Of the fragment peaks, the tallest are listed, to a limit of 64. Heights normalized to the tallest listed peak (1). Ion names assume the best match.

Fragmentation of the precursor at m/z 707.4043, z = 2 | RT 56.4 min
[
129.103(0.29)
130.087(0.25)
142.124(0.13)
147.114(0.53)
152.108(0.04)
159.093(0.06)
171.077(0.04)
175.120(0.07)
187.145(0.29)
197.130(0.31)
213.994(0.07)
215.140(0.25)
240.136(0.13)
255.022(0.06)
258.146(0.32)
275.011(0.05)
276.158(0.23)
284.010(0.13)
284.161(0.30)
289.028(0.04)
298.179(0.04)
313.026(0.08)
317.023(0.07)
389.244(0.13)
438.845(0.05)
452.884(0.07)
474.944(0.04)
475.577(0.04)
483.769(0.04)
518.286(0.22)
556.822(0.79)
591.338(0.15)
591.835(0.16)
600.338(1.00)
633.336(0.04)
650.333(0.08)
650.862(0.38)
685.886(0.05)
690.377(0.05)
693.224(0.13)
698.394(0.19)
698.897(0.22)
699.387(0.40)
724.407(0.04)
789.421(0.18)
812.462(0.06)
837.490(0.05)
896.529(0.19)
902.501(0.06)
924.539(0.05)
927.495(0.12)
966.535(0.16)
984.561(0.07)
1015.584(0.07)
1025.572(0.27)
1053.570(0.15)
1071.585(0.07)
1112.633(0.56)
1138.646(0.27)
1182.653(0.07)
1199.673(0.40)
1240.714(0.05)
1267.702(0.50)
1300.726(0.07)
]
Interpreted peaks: 147.114 is y1 +K; 276.158 is y2 +E; 389.244 is y3 +L; 518.286 is y4 +E; 789.421 is y6 +RD; 902.501 is y7 +I; 1015.584 is y8 +L; 1112.633 is y9 +P; 556.822 is y9(2+); 1199.673 is y10 +S; 600.338 is y10(2+); 1300.726 is y11 +T; 650.862 is y11(2+); 215.140 is b2 +LT; 896.529 is b8; 1025.572 is b9 +E; 1138.646 is b10 +L; 1267.702 is b11 +E; 129.103 is y1-H2O; 130.087 is y1-NH3; 258.146 is y2-H2O; 1182.653 is y10-NH3; 591.338 is y10-H2O(2+); 591.835 is y10-NH3(2+); 197.130 is b2-H2O; 284.161 is b3-H2O; 187.145 is a2; 698.394 is precursor-H2O(2+); 698.897 is precursor-NH3(2+); 298.179 is int SPL; 724.407 is int PLIRDE
Sequences that fit: {"LTSPLIRDELEK": 0.99}
Formula: C62H108N16O21
Precursor mass error: +4.6 ppm
Matched intensity: 76%
Bonds covered: 10 of 11
Observed mass: 1412.794 Da
Residues the ladder does not order: R7-D8

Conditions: The sample was taken from Homo sapiens. Fragmentation | HCD.